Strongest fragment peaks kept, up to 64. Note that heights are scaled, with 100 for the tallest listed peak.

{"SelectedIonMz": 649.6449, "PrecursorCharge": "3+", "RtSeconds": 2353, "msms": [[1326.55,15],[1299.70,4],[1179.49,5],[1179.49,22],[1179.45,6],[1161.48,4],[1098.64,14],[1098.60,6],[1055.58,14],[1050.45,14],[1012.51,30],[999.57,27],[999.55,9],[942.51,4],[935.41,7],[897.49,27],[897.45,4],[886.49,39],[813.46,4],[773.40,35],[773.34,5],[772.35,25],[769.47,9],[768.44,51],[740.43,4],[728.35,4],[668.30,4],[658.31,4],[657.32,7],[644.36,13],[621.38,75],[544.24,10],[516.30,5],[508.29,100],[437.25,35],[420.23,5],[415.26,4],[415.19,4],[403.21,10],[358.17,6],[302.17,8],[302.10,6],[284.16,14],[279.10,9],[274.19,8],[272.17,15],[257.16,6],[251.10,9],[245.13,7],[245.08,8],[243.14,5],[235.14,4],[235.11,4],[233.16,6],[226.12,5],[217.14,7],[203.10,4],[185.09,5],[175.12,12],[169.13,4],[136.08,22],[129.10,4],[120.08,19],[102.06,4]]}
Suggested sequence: NKDGELDYDEFLAYVR
Certainty: 0.98
Mods: none | Chemical formula: C87H127N21O30 | Explained intensity: 64% | From protein: 16 kDa calcium-binding protein (MS3_05950, A0A094ZS57) | Location: 124-139 | Protein's organism: Schistosoma haematobium
Labelled peaks: y1 at 175.12, y2 at 274.19, y3 at 437.25, y4 at 508.29, y5 at 621.38, y6 at 768.44, y7 at 897.49, y8 at 1012.51, b2 at 243.14, b3 at 358.17, b4 at 415.19, b5 at 544.24, b6 at 657.32, b7 at 772.35, b8 at 935.41, b9 at 1050.45, b10 at 1179.49, b11 at 1326.55, y2-NH3 at 257.16, y3-NH3 at 420.23, b2-NH3 at 226.12, b10-H2O at 1161.48, int(AY) at 235.11, int(DE) at 245.08, int(DY-CO) at 251.10, int(DY) at 279.10, int(DGE) at 302.10, immonium E at 102.06, immonium F at 120.08, immonium Y at 136.08

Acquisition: Source species: Schistosoma haematobium. Adult/egg ES from 72 h serum-free Basch culture, tegument by freeze/thaw/vortex, SEA by urea/SDS lysis; OFFGEL fractionation (24 fractions) or in-solution trypsin digest; C18 nanoLC, TripleTOF 5600 DDA (IDA, top 20). Conditions of this sample: strain: Egyptian strain. Digestion was done with trypsin. The experiment used TripleTOF 5600 as its mass spectrometer.